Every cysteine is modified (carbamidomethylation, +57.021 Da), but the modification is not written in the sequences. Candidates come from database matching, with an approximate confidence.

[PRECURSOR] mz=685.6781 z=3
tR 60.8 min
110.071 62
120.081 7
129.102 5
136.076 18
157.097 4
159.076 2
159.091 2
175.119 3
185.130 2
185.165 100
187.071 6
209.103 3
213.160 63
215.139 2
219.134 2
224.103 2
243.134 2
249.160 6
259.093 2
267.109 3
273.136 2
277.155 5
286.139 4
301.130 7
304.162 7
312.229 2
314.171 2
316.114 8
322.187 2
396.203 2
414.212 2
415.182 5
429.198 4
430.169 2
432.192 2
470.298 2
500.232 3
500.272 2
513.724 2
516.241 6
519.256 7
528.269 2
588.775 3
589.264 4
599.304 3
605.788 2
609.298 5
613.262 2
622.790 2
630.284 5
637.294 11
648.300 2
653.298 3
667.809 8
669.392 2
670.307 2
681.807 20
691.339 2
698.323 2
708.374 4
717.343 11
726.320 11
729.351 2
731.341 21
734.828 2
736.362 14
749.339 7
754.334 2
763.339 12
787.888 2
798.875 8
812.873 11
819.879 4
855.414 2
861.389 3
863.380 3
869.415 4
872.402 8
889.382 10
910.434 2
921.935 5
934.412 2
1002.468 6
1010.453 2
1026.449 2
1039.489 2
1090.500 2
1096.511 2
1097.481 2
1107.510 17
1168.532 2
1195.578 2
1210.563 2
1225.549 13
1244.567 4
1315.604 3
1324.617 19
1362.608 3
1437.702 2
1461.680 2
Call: VLVGEEIAHPNTFEHYIS
Conf.: 98%
Modified residues: none
Formula: C94H139N23O29
Calculated monoisotopic mass: 2054.0109 Da
Cleavages seen: 9 of 17
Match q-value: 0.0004
Cleavage: one end was not made by the enzyme
Residues the ladder does not order: V1-L2, G4-I7, N11-F13, H15-Y16, I17-S18
Peak annotations:
- y2, 219.134
- y4, 519.256
- y5, 648.300
- y8, 1010.453
- y9, 1107.510
- y10, 1244.567
- y10++, 622.790
- y11, 1315.604
- y15++, 872.402
- y16++, 921.935
- b2, 213.160
- b3, 312.229
- y5-H2O, 630.284
- b16-NH3++, 910.434
- a2, 185.165
- internal VG-CO, 129.102
- internal VG, 157.097
- internal GE-CO, 159.076
- internal IA, 185.130
- internal GE, 187.071
- internal AH, 209.103
- internal EI-CO, 215.139
- internal EI, 243.134
- internal YI-CO, 249.160
- internal EE, 259.093
- internal EH, 267.109
- internal HY-CO, 273.136
- internal YI, 277.155
- internal VGE, 286.139
- internal HY, 301.130
- internal EIA, 314.171
- internal GEE, 316.114
- internal IAH, 322.187
- internal HYI, 414.212
- internal VGEE, 415.182
- internal GEEI, 429.198
- internal EHY, 430.169
- internal PNTFE, 589.264
- internal PNTFEH, 726.320
- immonium H, 110.071
- immonium F, 120.081
- immonium Y, 136.076

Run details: The sample was digested using trypsin. Instrument: Orbitrap Exploris 480; fragmentation: HCD.